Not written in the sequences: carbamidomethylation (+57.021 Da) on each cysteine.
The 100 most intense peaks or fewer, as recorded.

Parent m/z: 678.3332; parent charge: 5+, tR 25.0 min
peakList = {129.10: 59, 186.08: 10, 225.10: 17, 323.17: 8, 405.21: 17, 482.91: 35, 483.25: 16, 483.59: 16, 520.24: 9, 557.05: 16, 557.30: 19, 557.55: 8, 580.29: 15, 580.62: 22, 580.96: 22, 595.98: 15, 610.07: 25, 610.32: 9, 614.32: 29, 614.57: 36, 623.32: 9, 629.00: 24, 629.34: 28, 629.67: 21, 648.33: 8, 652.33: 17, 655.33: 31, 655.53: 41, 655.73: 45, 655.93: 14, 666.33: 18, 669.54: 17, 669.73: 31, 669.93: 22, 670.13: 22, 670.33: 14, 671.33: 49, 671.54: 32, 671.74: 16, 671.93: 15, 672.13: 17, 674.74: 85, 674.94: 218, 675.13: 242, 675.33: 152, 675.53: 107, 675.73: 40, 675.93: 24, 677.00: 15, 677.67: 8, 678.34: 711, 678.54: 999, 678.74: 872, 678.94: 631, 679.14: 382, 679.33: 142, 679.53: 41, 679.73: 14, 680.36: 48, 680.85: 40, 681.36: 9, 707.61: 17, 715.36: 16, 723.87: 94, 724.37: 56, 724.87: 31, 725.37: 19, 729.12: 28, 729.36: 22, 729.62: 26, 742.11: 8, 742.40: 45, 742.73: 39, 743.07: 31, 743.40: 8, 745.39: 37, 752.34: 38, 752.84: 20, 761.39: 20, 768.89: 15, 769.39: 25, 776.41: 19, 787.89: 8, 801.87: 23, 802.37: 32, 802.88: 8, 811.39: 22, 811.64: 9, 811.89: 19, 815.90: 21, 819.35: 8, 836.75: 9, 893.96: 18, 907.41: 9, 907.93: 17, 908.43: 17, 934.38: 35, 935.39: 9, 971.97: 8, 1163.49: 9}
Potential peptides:
#1 DGSSKSGAEDQTPKDVPNKSGAEKQTPKDGSNK: very strong
Mods: none; Monoisotopic mass: 3386.6186 Da; Intensity explained: 76%; Backbone bonds with an ion: 13 of 32; Source protein: Trans-Golgi network integral membrane protein 2 (TGOLN2, O43493); Protein positions: 191-223; Order not shown by the fragments: G2-E9, Q11-T12, P13-D15, P17-N18, G21-T26, G30-K33
Peak labels:
* 405.21 = y4
* 520.24 = y5
* 648.33 = y6
* 745.39 = y7
* 680.36 = y13++
* 723.87 = y14++
* 482.91 = y14+++
* 595.98 = y17+++
* 629.00 = y18+++
* 742.40 = y21+++
* 655.33 = y32^5
* 819.35 = b9
* 934.38 = b10
* 1163.49 = b12
* 752.34 = b15++
* 801.87 = b16++
* 907.41 = b18++
* 129.10 = y1-H2O
* 715.36 = y14-NH3++
* 674.74 = precursor-H2O^5
* 674.94 = precursor-NH3^5
* 678.34 = precursor^5
* 483.25 = y14+++ isotope
* 483.59 = y14+++ 2nd isotope
* 629.34 = y18+++ isotope
* 629.67 = y18+++ 2nd isotope
* 655.53 = y32^5 isotope
* 655.73 = y32^5 2nd isotope
* 655.93 = y32^5 3rd isotope
* 675.13 = precursor-NH3^5 isotope
* 675.33 = precursor-NH3^5 2nd isotope
* 675.53 = precursor-NH3^5 3rd isotope
* 678.54 = precursor^5 isotope
* 678.74 = precursor^5 2nd isotope
* 678.94 = precursor^5 3rd isotope
* 724.37 = y14++ isotope
* 724.87 = y14++ 2nd isotope
* 725.37 = y14++ 3rd isotope
* 742.73 = y21+++ isotope
* 743.07 = y21+++ 2nd isotope
* 743.40 = y21+++ 3rd isotope
* 752.84 = b15++ isotope
* 935.39 = b10 isotope

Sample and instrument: The specimen is from Homo sapiens. Protease: trypsin. MS2 fragmentation method: HCD.